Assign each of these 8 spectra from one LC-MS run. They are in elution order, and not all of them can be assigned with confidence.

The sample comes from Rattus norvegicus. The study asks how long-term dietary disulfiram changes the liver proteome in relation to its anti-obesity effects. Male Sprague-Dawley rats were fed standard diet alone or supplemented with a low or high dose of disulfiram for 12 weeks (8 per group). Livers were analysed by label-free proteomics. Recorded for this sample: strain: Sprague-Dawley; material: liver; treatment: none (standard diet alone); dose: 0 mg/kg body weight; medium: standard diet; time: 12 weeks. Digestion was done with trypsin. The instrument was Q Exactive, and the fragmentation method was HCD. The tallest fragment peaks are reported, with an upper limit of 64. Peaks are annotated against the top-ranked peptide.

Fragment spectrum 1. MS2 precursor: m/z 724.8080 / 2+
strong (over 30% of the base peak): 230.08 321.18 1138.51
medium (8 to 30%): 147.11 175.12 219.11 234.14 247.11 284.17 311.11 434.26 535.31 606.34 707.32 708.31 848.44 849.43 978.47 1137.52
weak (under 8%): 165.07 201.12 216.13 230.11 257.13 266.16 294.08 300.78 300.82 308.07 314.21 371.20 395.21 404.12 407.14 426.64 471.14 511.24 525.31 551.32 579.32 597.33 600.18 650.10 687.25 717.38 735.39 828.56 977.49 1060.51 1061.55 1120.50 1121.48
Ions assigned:
ion	m/z
y1 +K	147.11
y2 +S	234.14
y3 +S	321.18
y4 +I	434.26
y5 +T	535.31
y6 +A	606.34
y7 +Q(deam)	735.39
y8 +N	849.43
y9 +E	978.47
y10 +C(cam)	1138.51
b2 +YM(ox)	311.11
b3 +C(cam)	471.14
b4 +E	600.18
y2-H2O	216.13
y7-H2O	717.38
y10-H2O	1120.50
y10-NH3	1121.48
b2-CH4SO	247.11
b3-CH4SO	407.14
int IS	201.12
int M(ox)C(cam)	308.07
int C(cam)EN	404.12
Top hit: YM(ox)C(cam)ENQ(deam)ATISSK (0.80); else YM(ox)C(cam)EN(deam)QATISSK (0.15)
The fragments leave the site open.
From protein: Albumin (Alb, P02770)
Protein positions: 287-298

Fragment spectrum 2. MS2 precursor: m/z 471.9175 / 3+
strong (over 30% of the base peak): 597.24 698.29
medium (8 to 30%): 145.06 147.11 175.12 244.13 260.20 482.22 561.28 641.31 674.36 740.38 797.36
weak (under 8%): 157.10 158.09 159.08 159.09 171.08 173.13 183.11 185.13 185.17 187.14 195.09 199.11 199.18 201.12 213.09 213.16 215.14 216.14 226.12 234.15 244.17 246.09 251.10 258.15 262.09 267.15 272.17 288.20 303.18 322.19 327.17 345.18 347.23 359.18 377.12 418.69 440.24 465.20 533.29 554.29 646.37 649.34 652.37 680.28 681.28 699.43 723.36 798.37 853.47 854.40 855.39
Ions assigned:
ion	m/z
y1 +R	175.12
y3 +GA	303.18
y4 +H	440.24
y5 +N	554.29
y6 +S	641.31
y7 +V	740.38
y8 +L	853.47
b2 +HG	195.09
b6	561.28
b7 +L	674.36
y1-NH3	158.09
y7-NH3	723.36
a6	533.29
a7	646.37
Top hit: HGVD(-h2o)GILVSNHGAR (0.85)
Molecular formula: C60H96N22O18
Calculated monoisotopic mass: 1412.7273 Da
From protein: 2-Hydroxyacid oxidase 1 (Hao1, B0BNF9)
Protein positions: 250-263

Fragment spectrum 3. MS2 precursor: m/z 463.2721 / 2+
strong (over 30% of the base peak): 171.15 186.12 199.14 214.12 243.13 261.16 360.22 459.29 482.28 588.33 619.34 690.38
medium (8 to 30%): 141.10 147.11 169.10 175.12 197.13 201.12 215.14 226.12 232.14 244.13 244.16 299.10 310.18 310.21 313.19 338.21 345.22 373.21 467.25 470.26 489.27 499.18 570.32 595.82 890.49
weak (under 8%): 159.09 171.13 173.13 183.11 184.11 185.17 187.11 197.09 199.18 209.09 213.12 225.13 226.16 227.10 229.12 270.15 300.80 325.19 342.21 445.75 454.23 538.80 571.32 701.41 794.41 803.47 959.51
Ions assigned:
ion	m/z
y1 +K	147.11
y2 +N	261.16
y3 +V	360.22
y4 +V	459.29
y5 +E	588.33
y6 +L	701.41
b2 +(pyro)-EL	225.13
b3 +L	338.21
b4 +E	467.25
y2-NH3	244.13
y5-H2O	570.32
y6-H2O^2+	342.21
a2	197.13
a3	310.21
int VVN	313.19
Top hit: (pyro)-ELLEVVNK (0.70)

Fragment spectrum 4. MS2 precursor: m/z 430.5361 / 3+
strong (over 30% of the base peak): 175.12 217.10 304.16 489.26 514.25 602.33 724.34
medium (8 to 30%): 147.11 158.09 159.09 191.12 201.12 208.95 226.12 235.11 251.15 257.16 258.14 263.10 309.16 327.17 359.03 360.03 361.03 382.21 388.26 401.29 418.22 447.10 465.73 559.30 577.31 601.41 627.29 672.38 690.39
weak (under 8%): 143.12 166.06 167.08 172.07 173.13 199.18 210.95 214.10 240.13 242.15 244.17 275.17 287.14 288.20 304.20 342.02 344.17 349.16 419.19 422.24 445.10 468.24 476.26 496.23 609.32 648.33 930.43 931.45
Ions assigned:
ion	m/z
y1 +R	175.12
y2 +E	304.16
y3 +D	419.19
y7	930.43
y7^2+	465.73
y8^2+ +P	514.25
b2 +FD	263.10
y1-NH3	158.09
y2-NH3	287.14
a2	235.11
int PGH(cam)	349.16
int PGH(cam)F	496.23
int PGH(cam)FL	609.32
int PGH(cam)FLD	724.34
Top hit: FDPGH(cam)FLDER (0.70)

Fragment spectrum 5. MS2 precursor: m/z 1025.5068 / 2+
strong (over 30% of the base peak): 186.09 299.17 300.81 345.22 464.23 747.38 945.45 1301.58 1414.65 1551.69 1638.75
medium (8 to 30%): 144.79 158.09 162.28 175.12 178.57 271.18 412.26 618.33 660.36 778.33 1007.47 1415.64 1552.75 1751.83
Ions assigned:
ion	m/z
y1 +R	175.12
y3 +IG	345.22
y8	945.45
y12	1301.58
y13 +L	1414.65
y15 +SH	1638.75
y16 +I	1751.83
b2 +NA	186.09
b3 +L	299.17
b4 +I	412.26
b6-H2O	618.33
a2	158.09
a3	271.18
Top hit: NALISHLD(-h2o)GTTPVC(cam)EDIGR (0.20); else NALISHLDGT(-h2o)TPVC(cam)EDIGR (0.10); else NALISHLDGTT(-h2o)PVC(cam)EDIGR (0.10)
The fragments leave the site open.

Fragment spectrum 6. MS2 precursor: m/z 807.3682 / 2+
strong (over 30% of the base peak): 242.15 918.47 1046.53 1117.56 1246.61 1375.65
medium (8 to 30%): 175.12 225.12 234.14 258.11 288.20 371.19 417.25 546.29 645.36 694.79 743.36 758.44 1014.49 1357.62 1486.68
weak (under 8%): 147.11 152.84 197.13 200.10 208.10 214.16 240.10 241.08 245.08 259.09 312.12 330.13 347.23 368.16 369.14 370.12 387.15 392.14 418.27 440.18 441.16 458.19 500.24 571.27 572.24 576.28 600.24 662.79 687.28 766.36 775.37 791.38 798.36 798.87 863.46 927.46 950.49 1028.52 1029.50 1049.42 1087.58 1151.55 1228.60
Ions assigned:
ion	m/z
y1 +K	147.11
y2 +S	234.14
y3 +L	347.23
y4 +A	418.27
y8	927.46
y9 +S	1014.49
y10 +H	1151.55
y10^2+	576.28
b2 +ED	245.08
b3 +F	392.14
b5 +AH	600.24
b6 +S	687.28
b9 +SFQ	1049.42
y8-CH4SO	863.46
y9-CH4SO	950.49
a5	572.24
p-CH4SO^2+	775.37
p-H2O^2+	798.36
p-H2O^2+ iso1	798.87
Top hit: EDFAHSSFQM(ox)ALSK (0.90)
Molecular formula: C70H104N18O24S
Calculated monoisotopic mass: 1612.7192 Da

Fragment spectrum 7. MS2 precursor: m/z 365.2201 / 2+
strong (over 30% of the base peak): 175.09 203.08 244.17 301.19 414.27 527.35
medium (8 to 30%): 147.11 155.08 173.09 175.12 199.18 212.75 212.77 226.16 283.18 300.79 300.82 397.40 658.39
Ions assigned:
ion	m/z
y1 +K	147.11
y2 +P	244.17
y3 +G	301.19
y4 +I	414.27
y5 +L	527.35
y6 +M	658.39
b2 +AM	203.08
y3-H2O	283.18
a2	175.09
int GP	155.08
Top hit: AMLIGPK (0.99)
Molecular formula: C33H60N8O8S
Calculated monoisotopic mass: 728.4255 Da
From protein: Hydroxymethylglutaryl-CoA synthase, mitochondrial (Hmgcs2, P22791)
Protein positions: 215-221

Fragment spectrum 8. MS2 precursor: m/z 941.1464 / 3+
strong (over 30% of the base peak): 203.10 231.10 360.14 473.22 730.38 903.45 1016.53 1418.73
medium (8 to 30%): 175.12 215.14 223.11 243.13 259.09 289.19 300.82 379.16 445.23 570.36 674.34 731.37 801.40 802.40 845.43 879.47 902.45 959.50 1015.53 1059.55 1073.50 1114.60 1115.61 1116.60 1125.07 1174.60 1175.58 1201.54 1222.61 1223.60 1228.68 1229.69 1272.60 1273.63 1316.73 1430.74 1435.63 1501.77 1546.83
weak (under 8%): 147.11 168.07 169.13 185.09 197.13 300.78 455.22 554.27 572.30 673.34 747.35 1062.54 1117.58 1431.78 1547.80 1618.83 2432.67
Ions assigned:
ion	m/z
y1 +K	147.11
y3 +AA	289.19
y6 +PLA	570.36
y10	1059.55
y11 +Y	1222.61
y13 +PV	1418.73
y14 +K	1546.83
y21^2+	1125.07
y22^2+ +V	1174.60
b2 +TE	231.10
b3 +E	360.14
b4 +I	473.22
b5 +V	572.30
b4-H2O	455.22
a2	203.10
a4	445.23
int TL	215.14
int EI	243.13
int EE	259.09
Top hit: TEEIVNGM(ox)IEAAKPVYTLDC(cam)PLAAAK via the M+1 peak (0.99)
Molecular formula: C123H202N30O41S2
Calculated monoisotopic mass: 2819.4085 Da
From protein: Alanine--tRNA ligase, cytoplasmic (Aars1, P50475)
Protein positions: 652-677